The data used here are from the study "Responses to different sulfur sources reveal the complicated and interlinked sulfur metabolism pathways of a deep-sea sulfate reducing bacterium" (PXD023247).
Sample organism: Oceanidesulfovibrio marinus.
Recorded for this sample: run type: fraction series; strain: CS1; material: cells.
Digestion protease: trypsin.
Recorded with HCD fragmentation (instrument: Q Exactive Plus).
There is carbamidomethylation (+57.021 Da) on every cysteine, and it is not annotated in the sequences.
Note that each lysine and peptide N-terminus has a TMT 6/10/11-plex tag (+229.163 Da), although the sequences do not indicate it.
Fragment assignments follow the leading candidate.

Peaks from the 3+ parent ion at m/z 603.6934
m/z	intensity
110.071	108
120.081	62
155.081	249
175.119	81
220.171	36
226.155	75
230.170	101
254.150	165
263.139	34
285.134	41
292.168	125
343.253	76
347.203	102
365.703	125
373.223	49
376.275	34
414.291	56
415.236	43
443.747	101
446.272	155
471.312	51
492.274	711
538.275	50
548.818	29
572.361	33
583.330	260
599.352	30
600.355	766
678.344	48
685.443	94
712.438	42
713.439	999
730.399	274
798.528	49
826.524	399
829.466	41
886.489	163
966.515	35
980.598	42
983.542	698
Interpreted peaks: y1 +R (175.119), y3 +TA (347.203), y4 +V (446.272), y5 +H (583.330), y5++ (292.168), y6 +F (730.399), y6++ (365.703), y7 +V (829.466), y7++ (415.236), y8 +G (886.489), y8++ (443.747), y9 +P (983.542), y9++ (492.274), y10++ +L (548.818), b1 +I (343.253), b2 +A (414.291), b3 +G (471.312), b4 +E (600.355), b5 +L (713.439), b6 +L (826.524), b8 +PG (980.598), y9-NH3 (966.515), a4 (572.361), a5 (685.443), a6 (798.528), internal-PG (155.081), internal-PGV (254.150), internal-FH (285.134), internal-PGVFH (538.275), immonium H (110.071), immonium F (120.081), cleaved tag (230.170)
Putative peptide: IAGELLPGVFHVTAR
Confidence: 0.99
Mods: only the fixed ones
Calculated mass: 1808.0511 Da
Mass error: +4.0 ppm
Bond coverage: 13 of 14
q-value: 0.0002
From protein: Pyruvate:ferredoxin oxidoreductase (nifJ, A0ABX6NC80)
Species: Oceanidesulfovibrio marinus
Order not shown by the fragments: T13-A14